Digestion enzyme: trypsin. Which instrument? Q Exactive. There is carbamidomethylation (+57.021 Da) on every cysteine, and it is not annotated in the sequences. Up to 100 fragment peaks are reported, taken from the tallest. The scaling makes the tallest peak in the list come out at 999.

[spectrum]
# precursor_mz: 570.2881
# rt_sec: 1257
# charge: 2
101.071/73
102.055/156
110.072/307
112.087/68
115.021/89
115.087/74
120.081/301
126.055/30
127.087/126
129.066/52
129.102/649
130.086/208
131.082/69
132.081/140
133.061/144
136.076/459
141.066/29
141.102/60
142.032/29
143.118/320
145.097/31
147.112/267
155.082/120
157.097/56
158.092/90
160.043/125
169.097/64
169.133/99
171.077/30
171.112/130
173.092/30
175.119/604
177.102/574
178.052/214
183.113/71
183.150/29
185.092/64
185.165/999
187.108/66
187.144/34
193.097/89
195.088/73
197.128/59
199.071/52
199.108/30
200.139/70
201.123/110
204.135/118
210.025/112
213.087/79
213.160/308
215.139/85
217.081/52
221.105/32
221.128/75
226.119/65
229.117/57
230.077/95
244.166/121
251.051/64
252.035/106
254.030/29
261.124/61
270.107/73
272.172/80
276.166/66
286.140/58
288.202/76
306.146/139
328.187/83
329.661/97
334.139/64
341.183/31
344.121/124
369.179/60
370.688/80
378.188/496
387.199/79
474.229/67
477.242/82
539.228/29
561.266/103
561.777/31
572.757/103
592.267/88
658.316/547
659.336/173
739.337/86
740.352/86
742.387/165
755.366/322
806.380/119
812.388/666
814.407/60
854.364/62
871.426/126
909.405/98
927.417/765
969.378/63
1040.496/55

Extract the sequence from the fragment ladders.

Given a precursor m/z of 570.2881 and a charge of 2+, the neutral mass equals 1138.562 Da.

y series, read from the C-terminus, beginning at water plus a proton (19.018):
y1 175.119: +156.101 = R
y3 387.199: +212.080 = a gap, perhaps D + P
y4 474.229: +87.030 = S
y5 561.266: +87.037 = S
y6 658.316: +97.050 = P
y7 755.366: +97.050 = P
y8 812.388: +57.022 = G
y9 927.417: +115.029 = D
y10 1040.496: +113.079 = L/I
Remainder from the last y ion to MH+: 99.07 = V

With a proton (1.007) as the starting point, the b ladder from the N-terminus reads:
b2 213.160: +212.153 = a gap, perhaps L/I + V
b3 328.187: +115.027 = D

So far the sequence reads VLDGPPSS[212.080]R, with masses in place of the unread parts. Read L as L or I.

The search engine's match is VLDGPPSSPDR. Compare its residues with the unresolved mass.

212.080: PD, 212.080 by calculation
Its calculated mass is 1138.562 Da, and the precursor gives 1138.562.

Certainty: 99%
Peaks accounted for: 112.087 -> immonium R-NH3, 158.092 -> y1-NH3, 175.119 -> y1, 185.165 -> a2, 213.160 -> b2, 270.107 -> int. DGP, 286.140 -> int. LDG, 328.187 -> b3, 329.661 -> y6++, 369.179 -> y7-H2O++, 378.188 -> y7++, 387.199 -> y3, 474.229 -> y4, 561.266 -> y5, 561.777 -> precursor-NH3++, 658.316 -> y6, 755.366 -> y7, 812.388 -> y8, 909.405 -> y9-H2O, 927.417 -> y9, 1040.496 -> y10